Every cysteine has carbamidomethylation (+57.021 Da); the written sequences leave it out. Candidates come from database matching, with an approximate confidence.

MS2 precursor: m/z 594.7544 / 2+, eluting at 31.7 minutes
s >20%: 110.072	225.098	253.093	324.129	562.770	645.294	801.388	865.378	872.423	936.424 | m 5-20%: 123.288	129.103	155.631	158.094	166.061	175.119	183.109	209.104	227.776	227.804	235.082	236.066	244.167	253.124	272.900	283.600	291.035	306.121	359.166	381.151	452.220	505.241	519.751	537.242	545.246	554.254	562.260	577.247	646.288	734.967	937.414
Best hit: DHAGVM(ox)GESNR
How sure: 0.99
Matched intensity: 68%; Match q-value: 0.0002
Assigned peaks: 175.119 y1, 505.241 y4, 562.260 y5, 865.378 y8, 936.424 y9, 537.242 y10^2+, 253.093 b2, 324.129 b3, 381.151 b4, 158.094 y1-NH3, 359.166 y3-NH3, 645.294 y6-CH4SO, 801.388 y8-CH4SO, 872.423 y9-CH4SO, 235.082 b2-H2O, 306.121 b3-H2O, 225.098 a2, 209.104 internal HA, 110.072 immonium H

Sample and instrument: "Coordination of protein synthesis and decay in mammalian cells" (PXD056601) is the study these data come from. Sample origin: Mus musculus. Enzyme used for proteolysis: trypsin. Setup: Orbitrap Exploris 480, HCD.